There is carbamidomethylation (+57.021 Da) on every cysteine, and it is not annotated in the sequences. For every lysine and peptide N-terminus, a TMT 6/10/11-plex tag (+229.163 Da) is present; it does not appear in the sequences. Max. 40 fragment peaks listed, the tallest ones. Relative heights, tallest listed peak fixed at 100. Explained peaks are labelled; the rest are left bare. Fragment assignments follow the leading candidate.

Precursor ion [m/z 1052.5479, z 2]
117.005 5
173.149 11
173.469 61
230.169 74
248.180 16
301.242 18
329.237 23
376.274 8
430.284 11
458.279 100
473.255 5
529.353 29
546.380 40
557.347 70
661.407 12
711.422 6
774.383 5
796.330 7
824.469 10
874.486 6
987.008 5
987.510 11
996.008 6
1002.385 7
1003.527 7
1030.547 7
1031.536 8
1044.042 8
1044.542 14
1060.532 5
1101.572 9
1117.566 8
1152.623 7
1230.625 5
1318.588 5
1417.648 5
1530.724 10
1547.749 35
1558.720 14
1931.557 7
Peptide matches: no confident match
Measured neutral mass: 2103.081 Da

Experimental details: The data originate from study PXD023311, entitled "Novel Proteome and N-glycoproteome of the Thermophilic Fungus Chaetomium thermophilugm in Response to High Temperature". The sample was obtained from Thermochaetoides thermophila. The sample: strain: CGMCC 3.17990; material: mycelium; medium: CCM medium; time: 3 days growth; temperature: 30, 50 and 55 °C mixed in one TMT set; fraction: 14. Proteins were subjected to digestion with trypsin. MS instrument: Q Exactive Plus | fragmentation: HCD.